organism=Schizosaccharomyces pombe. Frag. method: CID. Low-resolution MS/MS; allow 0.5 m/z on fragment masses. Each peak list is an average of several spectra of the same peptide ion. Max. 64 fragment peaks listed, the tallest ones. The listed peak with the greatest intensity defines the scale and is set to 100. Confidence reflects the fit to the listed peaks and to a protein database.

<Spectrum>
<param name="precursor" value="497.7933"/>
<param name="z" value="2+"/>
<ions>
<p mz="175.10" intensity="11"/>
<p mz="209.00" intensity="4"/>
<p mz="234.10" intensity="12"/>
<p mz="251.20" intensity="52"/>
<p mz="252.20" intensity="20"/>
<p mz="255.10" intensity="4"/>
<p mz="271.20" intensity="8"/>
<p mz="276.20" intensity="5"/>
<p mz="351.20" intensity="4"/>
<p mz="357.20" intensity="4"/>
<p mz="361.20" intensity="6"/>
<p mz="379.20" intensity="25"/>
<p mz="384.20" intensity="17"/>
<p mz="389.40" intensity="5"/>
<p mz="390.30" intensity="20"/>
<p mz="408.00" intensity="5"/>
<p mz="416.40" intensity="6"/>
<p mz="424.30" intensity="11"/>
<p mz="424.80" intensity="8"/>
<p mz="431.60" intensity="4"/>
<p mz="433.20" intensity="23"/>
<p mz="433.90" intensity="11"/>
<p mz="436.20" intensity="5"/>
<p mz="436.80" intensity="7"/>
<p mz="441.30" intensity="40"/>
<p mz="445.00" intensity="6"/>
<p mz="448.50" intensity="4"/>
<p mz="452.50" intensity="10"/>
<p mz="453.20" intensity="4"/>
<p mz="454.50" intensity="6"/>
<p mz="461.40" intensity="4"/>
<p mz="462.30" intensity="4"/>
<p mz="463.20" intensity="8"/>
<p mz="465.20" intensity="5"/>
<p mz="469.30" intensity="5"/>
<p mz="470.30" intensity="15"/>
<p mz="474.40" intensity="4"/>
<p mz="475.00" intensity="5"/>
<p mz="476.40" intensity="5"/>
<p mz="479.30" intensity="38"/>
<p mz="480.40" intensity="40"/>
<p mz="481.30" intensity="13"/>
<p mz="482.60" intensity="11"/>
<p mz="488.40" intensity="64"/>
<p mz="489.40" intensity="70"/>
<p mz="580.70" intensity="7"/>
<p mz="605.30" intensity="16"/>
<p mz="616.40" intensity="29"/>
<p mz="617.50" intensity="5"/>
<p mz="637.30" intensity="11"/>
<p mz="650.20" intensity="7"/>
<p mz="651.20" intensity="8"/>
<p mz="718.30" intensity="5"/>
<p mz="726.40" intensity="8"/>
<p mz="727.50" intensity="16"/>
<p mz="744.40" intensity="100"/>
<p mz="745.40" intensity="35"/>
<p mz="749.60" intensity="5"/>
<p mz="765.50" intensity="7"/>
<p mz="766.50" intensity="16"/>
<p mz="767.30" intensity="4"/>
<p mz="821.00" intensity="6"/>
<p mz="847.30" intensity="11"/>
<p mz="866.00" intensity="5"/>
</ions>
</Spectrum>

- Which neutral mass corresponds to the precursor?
  A neutral mass of 993.572 Da follows from (m/z − 1.00728) × 2.

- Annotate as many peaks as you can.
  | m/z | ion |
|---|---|
| 175.10 | y1 |
| 234.10 | b2-NH3 |
| 251.20 | b2 |
| 351.20 | a3 |
| 361.20 | b3-H2O |
| 379.20 | b3 |
| 390.30 | y3 |
| 441.30 | y7(2+) |
| 488.40 | parent-H2O(2+) |
| 605.30 | b5 |
| 616.40 | y5 |
| 617.50 | y5 13C |
| 726.40 | y6-H2O |
| 727.50 | y6-NH3 |
| 744.40 | y6 |
| 745.40 | y6 13C |

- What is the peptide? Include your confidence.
  IHQLISQR, 0.99

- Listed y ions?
  y1, y3, y5, y6 and y7.

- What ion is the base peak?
  The peak at m/z 744.40 is assigned to y6, which represents the last 6 residues (QLISQR), charge 1+.